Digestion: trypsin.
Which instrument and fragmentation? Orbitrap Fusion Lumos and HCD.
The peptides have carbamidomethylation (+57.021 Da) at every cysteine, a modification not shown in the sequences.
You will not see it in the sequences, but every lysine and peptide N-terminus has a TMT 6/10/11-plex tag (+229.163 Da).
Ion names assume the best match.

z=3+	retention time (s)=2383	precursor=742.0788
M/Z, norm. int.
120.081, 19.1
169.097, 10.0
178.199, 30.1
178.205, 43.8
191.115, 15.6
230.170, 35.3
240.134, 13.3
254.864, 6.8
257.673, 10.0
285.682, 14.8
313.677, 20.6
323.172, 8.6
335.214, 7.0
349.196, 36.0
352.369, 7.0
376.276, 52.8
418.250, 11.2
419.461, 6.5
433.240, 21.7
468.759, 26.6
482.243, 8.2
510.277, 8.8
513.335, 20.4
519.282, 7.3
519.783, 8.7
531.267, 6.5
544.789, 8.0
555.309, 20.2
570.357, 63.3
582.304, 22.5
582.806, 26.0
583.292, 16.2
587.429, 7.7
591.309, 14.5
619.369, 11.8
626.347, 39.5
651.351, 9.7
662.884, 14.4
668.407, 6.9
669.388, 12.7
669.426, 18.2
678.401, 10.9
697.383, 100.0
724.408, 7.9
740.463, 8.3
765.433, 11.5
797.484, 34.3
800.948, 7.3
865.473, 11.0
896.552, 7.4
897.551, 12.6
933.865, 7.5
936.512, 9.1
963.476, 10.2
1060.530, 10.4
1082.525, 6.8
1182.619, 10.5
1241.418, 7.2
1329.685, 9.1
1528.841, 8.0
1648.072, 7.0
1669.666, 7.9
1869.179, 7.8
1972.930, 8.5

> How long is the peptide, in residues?
Length: 19 residues.

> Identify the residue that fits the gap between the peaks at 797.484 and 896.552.
A residue mass of 99.068, that of valine (V), matches the observed gap of 99.068.

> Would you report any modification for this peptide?
No.

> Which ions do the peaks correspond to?
- 376.276: y(1) +K
- 513.335: y(2) +H
- 570.357: y(3) +G
- 285.682: y(3) 2+
- 669.426: y(4) +V
- 335.214: y(4) 2+
- 740.463: y(5) +A
- 797.484: y(6) +G
- 896.552: y(7) +V
- 418.250: b(2) +TS
- 555.309: b(3) +H
- 626.347: b(4) +A
- 313.677: b(4) 2+
- 697.383: b(5) +A
- 349.196: b(5) 2+
- 865.473: b(7) +PA
- 433.240: b(7) 2+
- 936.512: b(8) +A
- 468.759: b(8) 2+
- 519.282: b(9) 2+ +T
- 591.309: b(11) 2+ +SG
- 510.277: b(9)-H2O 2+
- 582.304: b(11)-H2O 2+
- 669.388: a(5)
- 169.097: int. AP
- 240.134: int. AAP
- 120.081: Imm-F
- 230.170: intact tag
- 519.783: b(9) 2+ isotope
- 582.806: b(11)-H2O 2+ isotope

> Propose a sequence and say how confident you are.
{"TSHAAPAATSGFVGAVGHK": 0.99}

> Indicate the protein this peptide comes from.
Peroxisomal multifunctional enzyme type 2 (Hsd17b4, P51660), residues 312 to 330.

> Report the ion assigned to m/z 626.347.
Ion b(4) is the peak at m/z 626.347: the first 4 residues (TSHA), charge 1+.

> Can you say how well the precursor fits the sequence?
Error in ppm: -0.9 (calculated m/z 742.0795).